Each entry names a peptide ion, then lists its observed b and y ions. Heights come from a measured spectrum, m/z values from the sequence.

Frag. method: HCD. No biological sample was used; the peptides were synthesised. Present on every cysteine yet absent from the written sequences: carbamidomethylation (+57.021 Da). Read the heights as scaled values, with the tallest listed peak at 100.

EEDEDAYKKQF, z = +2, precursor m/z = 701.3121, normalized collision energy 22
'166.09' '3' [y1]
'259.09' '17' [b2]
'294.14' '27' [y2]
'374.12' '11' [b3]
'392.72' '2' [y6++]
'422.24' '28' [y3]
'450.23' '3' [y7++]
'503.16' '8' [b4]
'514.76' '26' [y8++]
'550.33' '23' [y4]
'554.74' '3' [b9++]
'572.27' '60' [y9++]
'618.19' '15' [b5]
'618.77' '100' [b10++]
'636.79' '29' [y10++]
'689.23' '12' [b6]
'713.40' '22' [y5]
'784.44' '25' [y6]
'852.29' '11' [b7]
'899.46' '20' [y7]
'980.38' '5' [b8]
'1028.50' '11' [y8]
'1108.48' '25' [b9]
'1143.53' '14' [y9]

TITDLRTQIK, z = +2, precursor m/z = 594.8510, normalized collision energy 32
'147.11' '17' [y1]
'215.14' '32' [b2]
'260.20' '9' [y2]
'316.19' '3' [b3]
'379.75' '15' [y6++]
'431.21' '3' [b4]
'437.26' '2' [y7++]
'487.79' '24' [y8++]
'489.30' '3' [y4]
'544.33' '10' [y9++]
'645.40' '5' [y5]
'700.40' '2' [b6]
'758.49' '42' [y6]
'801.45' '3' [b7]
'873.52' '19' [y7]
'929.51' '20' [b8]
'974.56' '100' [y8]
'1042.59' '10' [b9]

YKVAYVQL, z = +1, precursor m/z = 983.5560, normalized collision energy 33
'260.16' '41' [y2]
'292.17' '72' [b2]
'359.23' '13' [y3]
'391.23' '53' [b3]
'462.27' '79' [b4]
'522.29' '6' [y4]
'593.33' '5' [y5]
'625.33' '95' [b5]
'692.40' '3' [y6]
'724.40' '100' [b6]
'820.49' '5' [y7]
'852.46' '31' [b7]

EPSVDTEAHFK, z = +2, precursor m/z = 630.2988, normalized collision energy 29
'147.11' '12' [y1]
'227.10' '2' [b2]
'294.18' '23' [y2]
'314.13' '2' [b3]
'424.20' '3' [y7++]
'431.24' '21' [y3]
'473.74' '2' [y8++]
'502.28' '18' [y4]
'517.25' '9' [y9++]
'565.78' '16' [y10++]
'631.32' '17' [y5]
'732.37' '39' [y6]
'847.39' '100' [y7]
'946.46' '12' [y8]
'1033.49' '32' [y9]

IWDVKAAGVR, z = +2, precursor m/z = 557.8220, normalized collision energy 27
'175.12' '19' [y1]
'300.17' '33' [b2]
'331.21' '5' [y3]
'350.73' '5' [y7++]
'402.25' '10' [y4]
'408.24' '33' [y8++]
'415.20' '52' [b3]
'473.28' '43' [y5]
'501.28' '86' [y9++]
'514.27' '29' [b4]
'601.38' '48' [y6]
'700.45' '24' [y7]
'815.47' '100' [y8]
'1001.55' '14' [y9]

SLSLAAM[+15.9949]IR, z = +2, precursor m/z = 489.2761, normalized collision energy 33
'175.12' '9' [y1]
'201.12' '60' [b2]
'288.16' '22' [b3]
'288.20' '5' [y2]
'289.16' '5' [y5++]
'345.70' '2' [y6++]
'435.24' '7' [y3]
'506.28' '39' [y4]
'577.31' '97' [y5]
'690.40' '28' [y6]
'777.43' '100' [y7]

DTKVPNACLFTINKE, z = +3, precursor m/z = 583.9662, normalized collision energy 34
'148.06' '85' [y1]
'173.09' '4' [b3++]
'217.08' '44' [b2]
'276.16' '75' [y2]
'328.17' '16' [b6++]
'345.18' '26' [b3]
'363.69' '37' [b7++]
'376.20' '13' [y6++]
'390.20' '100' [y3]
'443.71' '7' [b8++]
'444.25' '78' [b4]
'500.25' '3' [b9++]
'503.28' '43' [y4]
'541.30' '11' [b5]
'604.33' '90' [y5]
'624.31' '3' [b11++]
'653.83' '8' [y11++]
'655.34' '39' [b6]
'726.38' '37' [b7]
'751.40' '80' [y6]
'864.48' '24' [y7]
'886.41' '23' [b8]
'999.49' '13' [b9]
'1024.51' '7' [y8]

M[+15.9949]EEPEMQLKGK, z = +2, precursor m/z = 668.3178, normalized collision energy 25
'147.11' '4' [y1]
'204.13' '19' [y2]
'277.09' '41' [b2]
'332.23' '11' [y3]
'406.13' '57' [b3]
'445.31' '8' [y4]
'465.76' '6' [y8++]
'530.28' '6' [y9++]
'573.37' '5' [y5]
'632.22' '3' [b5]
'704.41' '8' [y6]
'763.26' '3' [b6]
'833.45' '2' [y7]
'891.32' '4' [b7]
'930.51' '100' [y8]
'1004.41' '7' [b8]
'1059.55' '21' [y9]
'1132.50' '5' [b9]
'1188.59' '3' [y10]

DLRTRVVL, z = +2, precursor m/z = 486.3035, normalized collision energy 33
'132.10' '6' [y1]
'229.12' '2' [b2]
'231.17' '4' [y2]
'321.69' '6' [b5++]
'371.22' '3' [b6++]
'372.25' '19' [y6++]
'385.22' '1' [b3]
'420.76' '3' [b7++]
'428.79' '100' [y7++]
'587.39' '7' [y5]

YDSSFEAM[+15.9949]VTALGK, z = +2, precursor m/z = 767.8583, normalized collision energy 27
'147.11' '15' [y1]
'204.13' '71' [y2]
'279.10' '77' [b2]
'317.22' '20' [y3]
'366.13' '33' [b3]
'388.26' '21' [y4]
'489.30' '22' [y5]
'541.78' '23' [y10++]
'588.37' '15' [y6]
'686.33' '20' [y13++]
'735.41' '45' [y7]
'806.44' '74' [y8]
'935.49' '100' [y9]
'1082.56' '64' [y10]
'1169.59' '44' [y11]
'1218.50' '15' [b11]
'1256.62' '46' [y12]
'1371.65' '24' [y13]

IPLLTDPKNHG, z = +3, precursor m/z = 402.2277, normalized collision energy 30
'211.14' '28' [b2]
'213.10' '6' [y2]
'276.65' '100' [y5++]
'324.23' '11' [b3]
'327.14' '8' [y3]
'384.69' '2' [y7++]
'441.23' '6' [y8++]
'455.24' '13' [y4]
'497.77' '4' [y9++]
'546.30' '6' [y10++]
'552.29' '20' [y5]
'653.39' '3' [b6]
'667.32' '2' [y6]
'768.36' '7' [y7]
'881.45' '6' [y8]
'994.53' '2' [y9]

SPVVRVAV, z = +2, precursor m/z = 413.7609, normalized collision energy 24
'118.09' '9' [y1]
'185.09' '27' [b2]
'189.12' '6' [y2]
'270.17' '1' [b5++]
'284.16' '13' [b3]
'288.19' '1' [y3]
'319.70' '7' [b6++]
'321.72' '7' [y6++]
'355.22' '21' [b7++]
'370.24' '100' [y7++]
'383.23' '3' [b4]
'444.29' '14' [y4]
'539.33' '5' [b5]
'543.36' '58' [y5]
'638.40' '11' [b6]
'642.43' '81' [y6]
'709.44' '17' [b7]
'739.48' '7' [y7]

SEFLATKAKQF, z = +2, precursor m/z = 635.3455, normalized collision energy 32
'166.09' '7' [y1]
'217.08' '100' [b2]
'294.14' '12' [y2]
'361.71' '1' [y6++]
'364.15' '78' [b3]
'397.23' '4' [y7++]
'422.24' '14' [y3]
'453.77' '11' [y8++]
'477.23' '12' [b4]
'493.28' '13' [y4]
'527.31' '23' [y9++]
'548.27' '6' [b5]
'552.81' '13' [b10++]
'591.83' '2' [y10++]
'621.37' '16' [y5]
'649.32' '3' [b6]
'722.42' '34' [y6]
'777.41' '3' [b7]
'793.46' '62' [y7]
'848.45' '11' [b8]
'906.54' '26' [y8]
'976.55' '9' [b9]
'1053.61' '14' [y9]

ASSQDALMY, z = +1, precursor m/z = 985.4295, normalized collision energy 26
'159.08' '4' [b2]
'313.12' '13' [y2]
'374.17' '9' [b4]
'489.19' '40' [b5]
'497.24' '13' [y4]
'560.23' '57' [b6]
'612.27' '3' [y5]
'673.32' '100' [b7]
'740.33' '4' [y6]
'804.36' '45' [b8]
'827.36' '2' [y7]